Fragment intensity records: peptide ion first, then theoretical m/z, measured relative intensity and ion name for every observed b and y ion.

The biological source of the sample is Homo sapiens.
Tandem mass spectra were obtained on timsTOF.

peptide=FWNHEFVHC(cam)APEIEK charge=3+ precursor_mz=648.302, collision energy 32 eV
1229.598, 29 <y10>
1082.530, 54 <y9>
960.436, 47 <b7>
898.896, 61 <b14(2+)>
861.368, 34 <b6>
846.403, 50 <y7>
805.375, 44 <y13(2+)>
748.354, 58 <y12(2+)>
714.299, 30 <b5>
686.372, 24 <y6>
679.824, 77 <y11(2+)>
664.785, 91 <b10(2+)>
615.335, 47 <y5>
615.303, 24 <y10(2+)>
585.257, 29 <b4>
549.251, 41 <b8(2+)>
492.234, 100 <y8(2+)>
480.722, 48 <b7(2+)>
448.198, 25 <b3>
334.155, 53 <b2>

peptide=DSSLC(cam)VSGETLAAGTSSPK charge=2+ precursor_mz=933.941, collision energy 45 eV
1348.605, 78 <b14>
1304.669, 48 <y14>
1205.601, 29 <y13>
1118.569, 39 <y12>
1061.547, 54 <y11>
1036.425, 24 <b10>
935.378, 8 <b9>
932.505, 52 <y10>
831.457, 48 <y9>
718.373, 63 <y8>
662.281, 37 <b6>
647.336, 31 <y7>
576.299, 100 <y6>
563.213, 48 <b5>
418.230, 41 <y4>
403.182, 58 <b4>
290.098, 50 <b3>

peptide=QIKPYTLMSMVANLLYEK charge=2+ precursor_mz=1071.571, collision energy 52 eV
1193.606, 22 <b10>
1167.608, 22 <y10>
1062.565, 38 <b9>
975.533, 94 <b8>
949.535, 60 <y8>
850.467, 21 <y7>
844.493, 11 <b7>
731.409, 44 <b6>
630.361, 38 <b5>
552.303, 68 <y4>
439.219, 58 <y3>
370.245, 100 <b3>

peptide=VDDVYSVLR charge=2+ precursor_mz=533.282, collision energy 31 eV
966.489, 100 <y8>
891.446, 9 <b8>
851.462, 32 <y7>
736.435, 50 <y6>
637.367, 63 <y5>
592.261, 42 <b5>
474.303, 82 <y4>
387.271, 36 <y3>
330.130, 50 <b3>

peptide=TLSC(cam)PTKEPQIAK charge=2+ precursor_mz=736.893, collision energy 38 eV
1258.646, 43 <y11>
1171.614, 38 <y10>
1142.551, 23 <b10>
1011.583, 65 <y9>
917.440, 21 <b8>
914.531, 48 <y8>
813.483, 49 <y7>
788.397, 81 <b7>
685.388, 34 <y6>
556.345, 42 <y5>
462.202, 33 <b4>
331.234, 70 <y3>
302.171, 100 <b3>

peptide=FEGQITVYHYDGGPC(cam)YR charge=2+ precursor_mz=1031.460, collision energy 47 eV
1287.521, 32 <y10>
1238.584, 41 <b10>
1075.521, 39 <b9>
987.399, 58 <y8>
709.309, 62 <y6>
676.330, 69 <b6>
575.282, 92 <b5>
334.140, 100 <b3>
277.118, 53 <b2>

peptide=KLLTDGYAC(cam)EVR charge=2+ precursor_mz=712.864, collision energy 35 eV
1296.625, 41 <y11>
1250.609, 39 <b11>
1183.541, 22 <y10>
1151.540, 56 <b10>
1070.457, 100 <y9>
1022.498, 18 <b9>
969.409, 71 <y8>
862.467, 30 <b8>
854.383, 75 <y7>
797.361, 13 <y6>
791.430, 59 <b7>
634.298, 27 <y5>
571.345, 43 <b5>
563.261, 52 <y4>
456.318, 65 <b4>
355.270, 17 <b3>
242.186, 57 <b2>

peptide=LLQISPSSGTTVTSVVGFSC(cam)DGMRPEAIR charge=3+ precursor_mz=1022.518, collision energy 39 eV
1420.189, 50 <y27(2+)>
1356.160, 93 <y26(2+)>
1299.618, 71 <y25(2+)>
1256.102, 70 <y24(2+)>
1041.509, 94 <y19(2+)>
941.451, 64 <y17(2+)>
929.499, 31 <y8>
883.488, 42 <b9>
748.343, 77 <y13(2+)>
652.403, 70 <b6>
555.350, 100 <b5>
468.318, 72 <b4>
355.234, 94 <b3>